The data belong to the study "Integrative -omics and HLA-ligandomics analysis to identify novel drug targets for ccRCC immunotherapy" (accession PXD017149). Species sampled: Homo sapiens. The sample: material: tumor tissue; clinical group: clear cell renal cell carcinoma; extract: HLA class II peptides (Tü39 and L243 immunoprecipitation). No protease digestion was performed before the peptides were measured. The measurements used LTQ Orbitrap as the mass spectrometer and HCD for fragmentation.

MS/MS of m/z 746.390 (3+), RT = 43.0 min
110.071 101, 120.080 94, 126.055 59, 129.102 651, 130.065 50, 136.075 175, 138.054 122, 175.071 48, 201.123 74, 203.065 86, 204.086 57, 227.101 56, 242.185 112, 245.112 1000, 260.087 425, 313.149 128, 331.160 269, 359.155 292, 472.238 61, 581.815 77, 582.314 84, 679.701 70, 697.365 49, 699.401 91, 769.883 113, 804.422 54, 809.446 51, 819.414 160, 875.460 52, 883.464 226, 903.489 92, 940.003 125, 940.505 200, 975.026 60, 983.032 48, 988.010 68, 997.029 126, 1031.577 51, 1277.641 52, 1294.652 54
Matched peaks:
120.080 → F immonium
175.071 → a2+
203.065 → b2+
227.101 → y2-H2O+
242.185 → IK internal
245.112 → y2+
260.087 → b3+
331.160 → a4+
359.155 → b4+
472.238 → b5+
581.815 → y10++
582.314 → y10++ isotope
699.401 → b7+
769.883 → y13++
804.422 → y7+
819.414 → y14++
883.464 → y15++
903.489 → y8+
940.003 → y16++
940.505 → y16++ isotope
997.029 → b18++
1031.577 → y9+
1277.641 → y11+
Peptide call: SDGVIKVFNDMKVRKSSTPE
Estimated probability: 99%
Modified residues: none; Cleavages seen: 12 of 19; Source protein: Cofilin-1 (CFL1, P23528); Location: 8-27; Taxon: Homo sapiens; Observed mass: 2236.148 Da; Order not fixed by the main ion series: S1-D2, F8-N9, R14-T18, P19-E20